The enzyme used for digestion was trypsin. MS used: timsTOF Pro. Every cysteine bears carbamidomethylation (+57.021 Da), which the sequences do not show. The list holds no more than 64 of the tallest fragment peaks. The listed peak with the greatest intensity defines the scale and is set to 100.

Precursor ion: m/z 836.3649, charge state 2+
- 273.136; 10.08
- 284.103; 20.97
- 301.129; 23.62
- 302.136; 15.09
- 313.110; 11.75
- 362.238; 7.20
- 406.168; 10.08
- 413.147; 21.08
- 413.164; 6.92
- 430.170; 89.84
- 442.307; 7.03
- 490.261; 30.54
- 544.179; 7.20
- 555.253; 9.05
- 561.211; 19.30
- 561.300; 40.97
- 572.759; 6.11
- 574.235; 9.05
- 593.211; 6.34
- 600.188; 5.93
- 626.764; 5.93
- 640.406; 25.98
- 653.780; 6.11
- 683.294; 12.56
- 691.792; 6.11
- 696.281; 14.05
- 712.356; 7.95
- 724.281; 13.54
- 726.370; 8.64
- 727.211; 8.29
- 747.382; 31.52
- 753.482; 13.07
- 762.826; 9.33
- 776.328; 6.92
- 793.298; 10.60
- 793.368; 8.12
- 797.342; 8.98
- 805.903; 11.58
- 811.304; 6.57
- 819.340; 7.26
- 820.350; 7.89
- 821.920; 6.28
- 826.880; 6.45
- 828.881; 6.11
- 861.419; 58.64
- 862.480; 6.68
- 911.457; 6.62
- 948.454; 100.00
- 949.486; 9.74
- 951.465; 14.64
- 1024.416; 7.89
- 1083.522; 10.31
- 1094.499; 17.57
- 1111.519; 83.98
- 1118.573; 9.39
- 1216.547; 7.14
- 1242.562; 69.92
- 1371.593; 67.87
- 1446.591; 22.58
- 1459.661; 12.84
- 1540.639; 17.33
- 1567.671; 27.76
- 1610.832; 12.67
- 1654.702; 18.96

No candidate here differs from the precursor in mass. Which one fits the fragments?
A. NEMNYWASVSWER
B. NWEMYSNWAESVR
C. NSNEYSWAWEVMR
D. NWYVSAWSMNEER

NWEMYSNWAESVR, choice B. Matched b and y ion counts: 0 for A, 13 for B, 0 for C and 2 for D.

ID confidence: confident, 99%
Marked peaks:
m/z 490.261: y4
m/z 561.300: y5
m/z 747.382: y6
m/z 861.419: y7
m/z 948.454: y8
m/z 1111.519: y9
m/z 1242.562: y10
m/z 1371.593: y11
m/z 301.129: b2
m/z 430.170: b3
m/z 561.211: b4
m/z 724.281: b5
m/z 811.304: b6
m/z 1094.499: y9-17
m/z 1540.639: y12-17
m/z 284.103: b2-17
m/z 413.147: b3-17
m/z 544.179: b4-17
m/z 793.298: b6-18
m/z 273.136: a2
m/z 696.281: a5